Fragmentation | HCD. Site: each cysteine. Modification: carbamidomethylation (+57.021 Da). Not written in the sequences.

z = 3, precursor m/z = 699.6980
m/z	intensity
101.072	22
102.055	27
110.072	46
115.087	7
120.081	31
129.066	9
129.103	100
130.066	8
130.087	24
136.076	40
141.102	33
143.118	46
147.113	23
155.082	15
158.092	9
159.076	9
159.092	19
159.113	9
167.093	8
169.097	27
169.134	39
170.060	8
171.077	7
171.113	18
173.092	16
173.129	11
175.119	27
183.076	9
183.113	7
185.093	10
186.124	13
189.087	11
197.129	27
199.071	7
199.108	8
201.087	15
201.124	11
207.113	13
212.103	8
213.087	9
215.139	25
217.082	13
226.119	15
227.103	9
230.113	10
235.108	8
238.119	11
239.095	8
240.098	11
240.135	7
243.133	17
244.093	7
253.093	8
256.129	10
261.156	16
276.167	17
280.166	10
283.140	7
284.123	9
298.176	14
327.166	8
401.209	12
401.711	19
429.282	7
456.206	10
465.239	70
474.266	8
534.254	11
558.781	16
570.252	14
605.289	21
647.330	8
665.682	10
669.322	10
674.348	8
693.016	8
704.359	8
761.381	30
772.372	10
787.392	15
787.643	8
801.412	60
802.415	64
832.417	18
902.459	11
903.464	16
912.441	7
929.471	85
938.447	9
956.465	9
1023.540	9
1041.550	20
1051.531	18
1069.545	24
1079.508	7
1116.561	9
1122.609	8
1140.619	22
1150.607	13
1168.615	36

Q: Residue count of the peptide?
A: Number of residues: 19.

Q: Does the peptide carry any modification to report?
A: No, there is none to report.

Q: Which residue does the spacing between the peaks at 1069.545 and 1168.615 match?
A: The peaks are 99.070 apart, matching valine (V) with residue mass 99.068.

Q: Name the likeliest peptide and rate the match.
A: EATQWRPSLVPASAENVNK
Probability: 0.99

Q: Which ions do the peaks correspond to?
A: 101.072 is immonium Q, 102.055 is a(1), 129.103 is y(1)-H2O, 130.087 is y(1)-NH3, 147.113 is y(1), 159.092 is immonium W, 173.092 is a(2), 183.076 is b(2)-H2O, 201.087 is b(2), 212.103 is internal-ASA-H2O, 230.113 is internal-ASA, 238.119 is internal-PAS-H2O, 256.129 is internal-PAS, 261.156 is y(2), 280.166 is internal-PSL-H2O, 284.123 is b(3)-H2O, 298.176 is internal-PSL, 327.166 is internal-PASA, 456.206 is internal-PASAE, 465.239 is y(9)++, 474.266 is y(4), 570.252 is internal-PASAEN, 674.348 is y(6), 761.381 is y(7), 772.372 is b(6), 832.417 is y(8), 912.441 is y(9)-NH3, 929.471 is y(9), 938.447 is b(8)-H2O, 956.465 is b(8), 1041.550 is a(9), 1051.531 is b(9)-H2O, 1069.545 is b(9), 1140.619 is a(10), 1150.607 is b(10)-H2O, 1168.615 is b(10)

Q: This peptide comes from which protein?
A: Inter-alpha-trypsin inhibitor heavy chain H4 (ITIH4, Q14624), residues 318 to 336.